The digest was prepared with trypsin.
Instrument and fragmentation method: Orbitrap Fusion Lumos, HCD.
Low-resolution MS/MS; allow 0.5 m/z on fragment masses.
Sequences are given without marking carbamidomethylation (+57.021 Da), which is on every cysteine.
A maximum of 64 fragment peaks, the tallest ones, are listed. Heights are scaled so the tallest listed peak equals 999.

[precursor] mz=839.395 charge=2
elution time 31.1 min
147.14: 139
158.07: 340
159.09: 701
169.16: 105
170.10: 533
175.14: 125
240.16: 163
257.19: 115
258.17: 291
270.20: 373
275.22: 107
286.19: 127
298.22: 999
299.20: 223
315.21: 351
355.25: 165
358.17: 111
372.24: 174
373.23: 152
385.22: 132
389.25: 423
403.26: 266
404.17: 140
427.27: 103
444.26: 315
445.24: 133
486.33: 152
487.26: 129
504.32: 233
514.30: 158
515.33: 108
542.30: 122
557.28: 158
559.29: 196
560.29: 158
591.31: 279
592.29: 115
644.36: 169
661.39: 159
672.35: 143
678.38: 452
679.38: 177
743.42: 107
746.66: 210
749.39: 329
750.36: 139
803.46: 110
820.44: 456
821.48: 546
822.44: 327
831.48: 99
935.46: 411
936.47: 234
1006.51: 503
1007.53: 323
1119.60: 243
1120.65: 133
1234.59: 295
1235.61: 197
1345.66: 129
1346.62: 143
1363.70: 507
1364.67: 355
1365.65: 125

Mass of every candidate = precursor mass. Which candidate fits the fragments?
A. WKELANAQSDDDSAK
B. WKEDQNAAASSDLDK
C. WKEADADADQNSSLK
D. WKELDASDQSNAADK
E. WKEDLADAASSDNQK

Option E: WKEDLADAASSDNQK.

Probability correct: 99%
Fragment assignments: 147.14: y1 | 257.19: y2-H2O | 258.17: y2-NH3 | 275.22: y2 | 298.22: b2-NH3 | 315.21: b2 | 372.24: y3-NH3 | 389.25: y3 | 427.27: b3-NH3 | 444.26: b3 | 486.33: y4-H2O | 504.32: y4 | 542.30: b4-NH3 | 559.29: b4 | 591.31: y5 | 592.29: y5 isotope | 644.36: a5 | 661.39: y6-NH3 | 672.35: b5 | 678.38: y6 | 679.38: y6 isotope | 743.42: b6 | 746.66: y14^2 | 749.39: y7 | 750.36: y7 isotope | 820.44: y8 | 935.46: y9 | 936.47: y9 isotope | 1006.51: y10 | 1007.53: y10 isotope | 1119.60: y11 | 1120.65: y11 isotope | 1234.59: y12 | 1235.61: y12 isotope | 1345.66: y13-H2O | 1346.62: y13-NH3 | 1363.70: y13 | 1364.67: y13 isotope